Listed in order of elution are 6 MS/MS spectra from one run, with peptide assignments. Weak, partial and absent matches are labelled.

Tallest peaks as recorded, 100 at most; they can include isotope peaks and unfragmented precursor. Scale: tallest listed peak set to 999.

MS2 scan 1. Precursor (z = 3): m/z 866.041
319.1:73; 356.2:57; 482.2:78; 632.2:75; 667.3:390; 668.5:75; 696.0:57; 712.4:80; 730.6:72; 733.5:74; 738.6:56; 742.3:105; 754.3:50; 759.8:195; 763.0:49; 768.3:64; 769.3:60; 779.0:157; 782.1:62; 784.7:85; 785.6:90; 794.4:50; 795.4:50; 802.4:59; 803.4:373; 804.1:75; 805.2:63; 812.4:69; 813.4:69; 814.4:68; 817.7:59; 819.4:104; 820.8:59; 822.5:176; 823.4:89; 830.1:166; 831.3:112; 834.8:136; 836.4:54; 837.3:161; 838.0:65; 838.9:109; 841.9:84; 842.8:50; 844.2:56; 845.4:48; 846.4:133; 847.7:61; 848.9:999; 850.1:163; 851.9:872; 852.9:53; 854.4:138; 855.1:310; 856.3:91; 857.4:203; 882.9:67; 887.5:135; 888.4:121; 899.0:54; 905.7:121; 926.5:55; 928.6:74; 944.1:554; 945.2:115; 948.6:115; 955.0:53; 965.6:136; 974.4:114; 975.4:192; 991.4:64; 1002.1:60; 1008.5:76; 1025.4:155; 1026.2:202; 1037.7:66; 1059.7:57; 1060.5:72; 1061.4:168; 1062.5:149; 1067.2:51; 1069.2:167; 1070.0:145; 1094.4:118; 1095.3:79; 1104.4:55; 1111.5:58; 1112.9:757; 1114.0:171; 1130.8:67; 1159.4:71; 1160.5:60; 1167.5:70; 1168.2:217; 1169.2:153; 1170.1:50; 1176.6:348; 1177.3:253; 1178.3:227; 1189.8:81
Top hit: SRQ(deam)SSYGQHGSGSSQSSGYGQYGSR - outside chance; SRQSSYGQHGSGSSQ(deam)SSGYGQYGSR - outside chance; SRQSSYGQ(deam)HGSGSSQSSGYGQYGSR - outside chance
Matched peaks (top candidate):
y22++	1112.9
y19++	944.1
y6	667.3
b11	1176.6
b17++	855.1
y23++	1177.3
b23++ or y23-H2O++	1168.2
y10	1061.4
y21++	1069.2
y7	830.1
y24+++	837.3
y20++	1025.4
b19++	965.6
y8	887.5
b17-H2O++	846.4
y9	974.4
y11	1189.8
y4	482.2
y6 isotope	668.5
y3	319.1

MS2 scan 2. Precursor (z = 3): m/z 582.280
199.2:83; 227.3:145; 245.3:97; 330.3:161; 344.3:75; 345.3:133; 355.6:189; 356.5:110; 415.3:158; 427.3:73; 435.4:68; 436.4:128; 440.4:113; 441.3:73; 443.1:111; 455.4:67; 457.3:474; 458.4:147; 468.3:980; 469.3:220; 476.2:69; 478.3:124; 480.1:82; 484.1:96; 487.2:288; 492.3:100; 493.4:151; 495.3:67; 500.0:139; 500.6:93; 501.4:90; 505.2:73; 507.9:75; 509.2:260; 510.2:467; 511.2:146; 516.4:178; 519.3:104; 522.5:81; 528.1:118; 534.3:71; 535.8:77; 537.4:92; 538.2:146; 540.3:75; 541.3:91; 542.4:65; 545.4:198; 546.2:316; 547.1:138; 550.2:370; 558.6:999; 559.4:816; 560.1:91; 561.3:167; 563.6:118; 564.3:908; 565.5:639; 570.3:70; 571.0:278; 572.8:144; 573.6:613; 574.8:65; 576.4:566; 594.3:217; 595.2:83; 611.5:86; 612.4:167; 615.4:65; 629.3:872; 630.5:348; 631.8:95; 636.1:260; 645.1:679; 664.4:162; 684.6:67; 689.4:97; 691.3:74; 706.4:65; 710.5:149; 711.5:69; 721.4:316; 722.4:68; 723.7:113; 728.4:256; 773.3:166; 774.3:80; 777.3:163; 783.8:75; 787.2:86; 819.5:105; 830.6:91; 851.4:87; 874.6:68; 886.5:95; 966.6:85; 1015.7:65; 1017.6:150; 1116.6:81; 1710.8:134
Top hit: N(deam)GNKDQDPFVATPNAR - favoured; NGN(deam)KDQDPFVATPNAR - outside chance; NGNKDQ(deam)DPFVATPNAR - outside chance
Matched peaks (top candidate):
y5 or b10++	558.6
y6	629.3
b12++	645.1
parent-H2O+++	576.4
y4	457.3
y6 isotope	630.5
y9++ or y13+++	487.2
b9++	509.2
y7	728.4
b11++	594.3
y6-NH3	612.4
b7	773.3
b4	415.3
b9	1017.6
y7-H2O	710.5
y4 isotope	458.4
y5-NH3	541.3
y14++	787.2
b10	1116.6
b7 isotope	774.3
y5-H2O	540.3
b13-H2O++	684.6

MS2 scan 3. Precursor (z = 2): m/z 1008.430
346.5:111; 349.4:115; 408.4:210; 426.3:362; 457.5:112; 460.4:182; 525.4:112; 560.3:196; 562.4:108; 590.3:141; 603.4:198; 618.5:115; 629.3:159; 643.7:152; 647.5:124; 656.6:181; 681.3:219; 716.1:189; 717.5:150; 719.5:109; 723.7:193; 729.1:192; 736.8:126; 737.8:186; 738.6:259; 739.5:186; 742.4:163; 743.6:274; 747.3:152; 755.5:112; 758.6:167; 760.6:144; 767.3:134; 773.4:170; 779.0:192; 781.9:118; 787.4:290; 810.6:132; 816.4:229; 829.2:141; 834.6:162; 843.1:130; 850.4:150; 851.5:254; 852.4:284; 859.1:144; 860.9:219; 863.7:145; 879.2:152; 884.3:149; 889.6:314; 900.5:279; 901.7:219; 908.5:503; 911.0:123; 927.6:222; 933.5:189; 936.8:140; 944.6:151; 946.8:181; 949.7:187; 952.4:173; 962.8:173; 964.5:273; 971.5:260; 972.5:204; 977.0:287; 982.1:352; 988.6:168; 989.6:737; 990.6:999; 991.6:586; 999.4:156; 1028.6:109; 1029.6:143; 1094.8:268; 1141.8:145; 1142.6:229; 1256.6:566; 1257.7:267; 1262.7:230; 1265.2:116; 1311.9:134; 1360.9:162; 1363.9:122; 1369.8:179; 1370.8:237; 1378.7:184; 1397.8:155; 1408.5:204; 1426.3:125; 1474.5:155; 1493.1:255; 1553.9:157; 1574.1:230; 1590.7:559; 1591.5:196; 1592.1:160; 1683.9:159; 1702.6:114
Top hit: TSQNSELNNM(ox)QDLVEDY - favoured
Matched peaks:
y10	1256.6
b14	1590.7
y3	426.3
y10 isotope	1257.7
b9-NH3	971.5
y9	1142.6
b9-NH3 isotope	972.5
b12	1378.7
y11	1369.8
b9	988.6
b7-H2O	742.4
b6-H2O	629.3
parent-H2O++	999.4
b7	760.6
b6	647.5
y4	525.4
y8	1028.6

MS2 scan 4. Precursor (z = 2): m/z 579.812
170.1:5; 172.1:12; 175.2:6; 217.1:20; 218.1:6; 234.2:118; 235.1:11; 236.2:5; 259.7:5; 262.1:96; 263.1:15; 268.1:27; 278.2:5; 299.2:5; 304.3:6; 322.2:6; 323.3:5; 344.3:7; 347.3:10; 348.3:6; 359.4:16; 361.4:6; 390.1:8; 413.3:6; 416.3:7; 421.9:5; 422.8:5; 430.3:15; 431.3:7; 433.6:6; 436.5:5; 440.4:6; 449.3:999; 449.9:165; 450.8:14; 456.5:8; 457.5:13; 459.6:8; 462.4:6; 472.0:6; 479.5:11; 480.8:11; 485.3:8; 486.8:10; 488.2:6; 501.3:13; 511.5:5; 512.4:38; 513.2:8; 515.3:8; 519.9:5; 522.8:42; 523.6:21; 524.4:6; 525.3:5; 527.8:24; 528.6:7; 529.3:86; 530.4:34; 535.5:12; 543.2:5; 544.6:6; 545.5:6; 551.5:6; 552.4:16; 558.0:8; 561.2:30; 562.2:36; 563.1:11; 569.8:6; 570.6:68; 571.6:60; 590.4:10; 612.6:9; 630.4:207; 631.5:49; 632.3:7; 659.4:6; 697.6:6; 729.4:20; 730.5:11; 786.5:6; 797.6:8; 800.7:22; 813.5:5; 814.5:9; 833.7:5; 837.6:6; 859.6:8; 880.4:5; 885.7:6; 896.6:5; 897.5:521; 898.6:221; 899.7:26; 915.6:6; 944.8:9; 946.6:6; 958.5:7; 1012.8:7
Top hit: NFPAVPAN(deam)SLK - probable
Share of listed intensity explained: 70%
Matched peaks:
y9++	449.3
y9	897.5
y9 isotope	898.6
y6	630.4
a2	234.2
b2	262.1
b5	529.3
y6 isotope	631.5
y10++	522.8
b5-NH3	512.4
b5 isotope	530.4
y7	729.4
y7 isotope	730.5
b5-NH3 isotope	513.2

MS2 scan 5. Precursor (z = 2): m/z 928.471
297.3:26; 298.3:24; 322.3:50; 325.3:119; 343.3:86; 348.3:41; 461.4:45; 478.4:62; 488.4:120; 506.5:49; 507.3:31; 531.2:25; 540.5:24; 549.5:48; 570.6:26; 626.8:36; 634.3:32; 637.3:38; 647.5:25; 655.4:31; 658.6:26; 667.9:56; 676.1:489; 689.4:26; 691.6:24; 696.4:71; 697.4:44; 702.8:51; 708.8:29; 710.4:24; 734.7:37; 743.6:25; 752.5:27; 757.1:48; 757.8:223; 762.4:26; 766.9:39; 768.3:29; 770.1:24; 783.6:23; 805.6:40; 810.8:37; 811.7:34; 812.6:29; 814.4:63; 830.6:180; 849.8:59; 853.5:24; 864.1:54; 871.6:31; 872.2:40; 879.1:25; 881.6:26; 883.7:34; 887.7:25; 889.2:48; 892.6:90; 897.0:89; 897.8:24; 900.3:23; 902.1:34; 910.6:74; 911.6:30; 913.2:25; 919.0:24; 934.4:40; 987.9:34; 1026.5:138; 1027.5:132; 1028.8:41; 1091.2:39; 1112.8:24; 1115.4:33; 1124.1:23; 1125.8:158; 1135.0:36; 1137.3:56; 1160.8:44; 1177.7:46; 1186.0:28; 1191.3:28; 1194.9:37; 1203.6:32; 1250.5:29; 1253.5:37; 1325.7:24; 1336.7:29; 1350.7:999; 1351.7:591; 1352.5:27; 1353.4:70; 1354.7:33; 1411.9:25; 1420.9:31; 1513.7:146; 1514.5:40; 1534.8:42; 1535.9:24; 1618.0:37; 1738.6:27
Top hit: SAALYPQVTNDFLNFR - secure
Share of listed intensity explained: 56%
Matched peaks:
y11	1350.7
y11 isotope	1351.7
y11++	676.1
y12++	757.8
b8	830.6
y9	1125.8
y12	1513.7
y8	1026.5
b5-H2O	488.4
b4-H2O	325.3
b4	343.3
y5	696.4
a5	478.4
y2	322.3
b5	506.5
y4	549.5
b11	1160.8
b14	1534.8
y12 isotope	1514.5
b13	1420.9
b14 isotope	1535.9

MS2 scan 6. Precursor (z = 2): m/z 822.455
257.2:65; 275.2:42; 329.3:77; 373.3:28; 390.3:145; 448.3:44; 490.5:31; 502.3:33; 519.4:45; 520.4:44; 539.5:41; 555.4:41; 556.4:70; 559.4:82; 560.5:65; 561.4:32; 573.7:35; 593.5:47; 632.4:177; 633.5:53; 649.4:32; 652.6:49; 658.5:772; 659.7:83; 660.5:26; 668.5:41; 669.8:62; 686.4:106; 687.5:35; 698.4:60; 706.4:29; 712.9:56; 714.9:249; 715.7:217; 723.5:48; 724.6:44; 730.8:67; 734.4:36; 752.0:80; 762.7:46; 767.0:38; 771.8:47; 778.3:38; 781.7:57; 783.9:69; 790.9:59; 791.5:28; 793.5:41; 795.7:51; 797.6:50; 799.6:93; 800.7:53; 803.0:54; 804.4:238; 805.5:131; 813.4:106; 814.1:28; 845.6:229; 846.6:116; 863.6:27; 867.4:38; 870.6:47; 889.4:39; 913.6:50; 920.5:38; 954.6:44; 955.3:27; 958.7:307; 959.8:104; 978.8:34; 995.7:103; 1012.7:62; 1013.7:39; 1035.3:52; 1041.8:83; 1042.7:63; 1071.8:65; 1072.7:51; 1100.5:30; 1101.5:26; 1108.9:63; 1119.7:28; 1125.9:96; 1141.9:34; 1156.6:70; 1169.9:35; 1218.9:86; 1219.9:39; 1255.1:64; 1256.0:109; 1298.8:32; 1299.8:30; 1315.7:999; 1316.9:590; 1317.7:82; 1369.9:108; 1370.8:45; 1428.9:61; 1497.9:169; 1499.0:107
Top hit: TNIPFLLNVLEN(deam)QK - probable
Share of listed intensity explained: 60%
Matched peaks:
y11	1315.7
y11++ or a6	658.5
y11 isotope	1316.9
y8	958.7
y7	845.6
y5	632.4
b13	1497.9
y3	390.3
y7 isotope	846.6
b12	1369.9
b13 isotope	1499.0
b6	686.4
parent-H2O++	813.4
y8 isotope	959.8
b9-NH3	995.7
b10	1125.9
b7	799.6
y10	1218.9
b3	329.3
b5-NH3	556.4
y9	1071.8
b10-NH3	1108.9
b9	1012.7
y12	1428.9
b7-H2O	781.7
b7 isotope	800.7
y5 isotope	633.5
y9 isotope	1072.7
b8	913.6
b12 isotope	1370.8
y4	519.4
y2	275.2
b6-H2O	668.5
b5-H2O	555.4
b9 isotope	1013.7
y10 isotope	1219.9
b6 isotope	687.5
y11-NH3	1298.8
y11-NH3 isotope	1299.8

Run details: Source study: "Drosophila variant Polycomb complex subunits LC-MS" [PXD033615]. The sample under study is from Drosophila melanogaster. Affinity purification mass spectrometry of crosslinked Polycomb complex subunits from Drosophila embryo nuclei was used to identify alternative PRC2 forms and variant PRC1 complexes. Tagged bait proteins were purified with BioTAP-XL tandem affinity purification or a split-tag approach that requires two subunits to be tagged at once. Recorded for this sample: material: embryo nuclear extract; time: 12 to 24 h embryos; treatment: bait Ez and jing (split-tag); genotype: split-tag transgenic line; method: split-tag affinity purification. The proteins were cleaved with trypsin. Fragmented by CID. Fragment m/z values are accurate only to about 0.5.